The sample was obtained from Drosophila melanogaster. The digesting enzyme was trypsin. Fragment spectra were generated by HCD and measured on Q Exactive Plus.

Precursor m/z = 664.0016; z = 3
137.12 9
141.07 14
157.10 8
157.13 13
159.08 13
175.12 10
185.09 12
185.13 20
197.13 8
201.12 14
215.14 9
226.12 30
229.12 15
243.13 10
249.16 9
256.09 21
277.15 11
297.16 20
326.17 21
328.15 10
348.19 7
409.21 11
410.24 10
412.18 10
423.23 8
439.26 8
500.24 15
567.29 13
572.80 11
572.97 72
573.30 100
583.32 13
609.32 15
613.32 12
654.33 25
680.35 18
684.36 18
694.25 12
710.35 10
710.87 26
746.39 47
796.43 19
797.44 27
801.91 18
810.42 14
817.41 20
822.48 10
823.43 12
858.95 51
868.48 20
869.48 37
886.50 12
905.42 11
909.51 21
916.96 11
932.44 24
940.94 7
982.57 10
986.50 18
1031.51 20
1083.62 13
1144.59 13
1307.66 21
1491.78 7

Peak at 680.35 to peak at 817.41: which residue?
Observed difference: 137.06. Matching residue: histidine (H). Residue mass: 137.06.

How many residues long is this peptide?
Peptide length = 17 residues.

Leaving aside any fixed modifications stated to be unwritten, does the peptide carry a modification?
Nope.

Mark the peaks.
b2-H2O (141.07) | b2 (159.08) | y1 (175.12) | b3-H2O (256.09) | PQA internal (297.16) | AIY internal (348.19) | y6++ (409.21) | PQAI internal (410.24) | DPQA internal (412.18) | y3 (423.23) | y9++ (572.80) | y14+++ (572.97) | PQAIY internal (573.30) | y4 (609.32) | y10++ (654.33) | y5 (680.35) | y11++ (710.87) | y12++ (746.39) | y13-NH3++ (801.91) | y13++ (810.42) | y6 (817.41) | y14++ (858.95) | y7 (932.44) | y8 (1031.51) | y9 (1144.59) | y10 (1307.66) | y12 (1491.78)

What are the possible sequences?
ASDPQAIYLVDHAWTFR
Reliability: almost certain